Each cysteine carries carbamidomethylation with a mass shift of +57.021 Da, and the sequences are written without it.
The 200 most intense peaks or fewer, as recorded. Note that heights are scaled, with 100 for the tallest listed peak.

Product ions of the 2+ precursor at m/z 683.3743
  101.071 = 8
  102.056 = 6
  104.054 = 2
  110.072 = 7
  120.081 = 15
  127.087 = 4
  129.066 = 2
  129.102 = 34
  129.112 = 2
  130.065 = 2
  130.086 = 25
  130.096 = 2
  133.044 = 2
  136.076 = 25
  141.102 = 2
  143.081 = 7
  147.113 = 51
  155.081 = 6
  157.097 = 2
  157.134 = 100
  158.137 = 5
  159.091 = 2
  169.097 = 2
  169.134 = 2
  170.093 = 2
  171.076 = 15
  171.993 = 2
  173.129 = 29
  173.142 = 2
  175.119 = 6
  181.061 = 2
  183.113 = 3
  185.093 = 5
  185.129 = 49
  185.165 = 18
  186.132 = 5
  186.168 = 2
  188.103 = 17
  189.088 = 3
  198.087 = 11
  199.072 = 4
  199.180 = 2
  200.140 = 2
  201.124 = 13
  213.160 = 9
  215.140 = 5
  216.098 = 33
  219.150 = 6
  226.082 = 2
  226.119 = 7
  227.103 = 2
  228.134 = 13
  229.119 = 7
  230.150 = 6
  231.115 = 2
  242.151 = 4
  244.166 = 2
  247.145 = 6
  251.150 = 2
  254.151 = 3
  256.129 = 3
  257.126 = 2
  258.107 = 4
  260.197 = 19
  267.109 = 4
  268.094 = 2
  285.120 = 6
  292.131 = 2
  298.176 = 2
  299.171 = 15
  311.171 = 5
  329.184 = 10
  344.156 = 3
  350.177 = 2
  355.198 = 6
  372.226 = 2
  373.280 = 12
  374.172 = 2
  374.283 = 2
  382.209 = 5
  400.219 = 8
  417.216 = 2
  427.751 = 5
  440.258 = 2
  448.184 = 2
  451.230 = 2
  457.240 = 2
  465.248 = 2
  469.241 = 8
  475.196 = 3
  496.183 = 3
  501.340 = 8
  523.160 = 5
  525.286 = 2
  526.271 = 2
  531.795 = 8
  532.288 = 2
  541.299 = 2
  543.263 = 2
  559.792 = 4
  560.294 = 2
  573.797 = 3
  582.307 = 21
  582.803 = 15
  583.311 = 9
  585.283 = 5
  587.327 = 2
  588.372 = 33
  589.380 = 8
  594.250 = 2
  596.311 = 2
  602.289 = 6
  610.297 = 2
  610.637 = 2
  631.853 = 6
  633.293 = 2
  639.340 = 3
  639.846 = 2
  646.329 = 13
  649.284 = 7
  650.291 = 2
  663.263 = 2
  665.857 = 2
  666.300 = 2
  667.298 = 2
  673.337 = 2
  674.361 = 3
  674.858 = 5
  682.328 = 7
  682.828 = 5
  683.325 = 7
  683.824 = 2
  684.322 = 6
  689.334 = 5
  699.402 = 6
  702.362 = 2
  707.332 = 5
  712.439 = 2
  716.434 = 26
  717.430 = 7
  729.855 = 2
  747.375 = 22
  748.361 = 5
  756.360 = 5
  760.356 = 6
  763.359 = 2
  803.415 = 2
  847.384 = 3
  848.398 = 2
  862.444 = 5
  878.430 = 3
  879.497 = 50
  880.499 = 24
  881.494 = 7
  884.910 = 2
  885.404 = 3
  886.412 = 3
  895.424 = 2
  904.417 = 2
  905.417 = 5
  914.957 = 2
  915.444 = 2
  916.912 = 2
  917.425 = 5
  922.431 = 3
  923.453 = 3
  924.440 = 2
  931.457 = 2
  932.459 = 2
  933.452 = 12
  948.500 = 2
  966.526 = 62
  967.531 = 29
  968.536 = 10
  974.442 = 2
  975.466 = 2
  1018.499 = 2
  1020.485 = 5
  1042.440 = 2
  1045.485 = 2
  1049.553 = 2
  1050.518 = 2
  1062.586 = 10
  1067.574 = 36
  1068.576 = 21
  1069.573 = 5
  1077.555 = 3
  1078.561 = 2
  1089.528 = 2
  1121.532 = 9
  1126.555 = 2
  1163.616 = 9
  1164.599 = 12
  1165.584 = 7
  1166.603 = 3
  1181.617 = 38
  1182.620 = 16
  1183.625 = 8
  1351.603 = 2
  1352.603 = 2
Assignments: 147.113 is y1 +K, 260.197 is y2 +I, 373.280 is y3 +L, 501.340 is y4 +Q, 588.372 is y5 +S, 716.434 is y6 +Q, 879.497 is y7 +Y, 966.526 is y8 +S, 1067.574 is y9 +T, 1181.617 is y10 +N, 185.129 is b2 +AL, 299.171 is b3 +N, 400.219 is b4 +T, 129.102 is y1-18, 130.086 is y1-17, 699.402 is y6-17, 525.286 is y9-18^2, 1163.616 is y10-18, 1164.599 is y10-17, 582.307 is y10-18^2, 639.340 is y11-17^2, 382.209 is b4-18, 469.241 is b5-18, 633.293 is b6-17, 760.356 is b7-18, 1089.528 is b10-17, 157.134 is a2, 372.226 is a4, 674.361 is precursor-18^2, 674.858 is precursor-17^2, 171.076 is int. TS-18, 188.103 is int. NT-28, 189.088 is int. TS, 198.087 is int. NT-18, 200.140 is int. LN-28, 216.098 is int. NT, 228.134 is int. LN, 242.151 is int. QL, 292.131 is int. YQ, 311.171 is int. LNT-18, 329.184 is int. LNT, 344.156 is int. QSQ, 457.240 is int. QSQL, 101.071 is Q immonium, 136.076 is Y immonium, 158.137 is a2 13C, 186.132 is b2 13C, 374.283 is y3 13C, 589.380 is y5 13C, 639.846 is y11-17^2 13C, 880.499 is y7 13C, 967.531 is y8 13C, 968.536 is y8 13C2, 1068.576 is y9 13C, 1069.573 is y9 13C2, 1182.620 is y10 13C, 1183.625 is y10 13C2
Assignment: ALNTSYQSQLIK
P(correct): 99%
PTMs: none
Bond coverage: 10 of 11
Protein: Early growth response protein 1 (EGR1, P18146)
Location: 306-317
Neutral mass: 1364.734 Da

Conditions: Sample organism: Homo sapiens. Conditions of this sample: material: cell line; strain: IOSE7675. Proteolytic enzyme: trypsin. Fragmentation technique: HCD.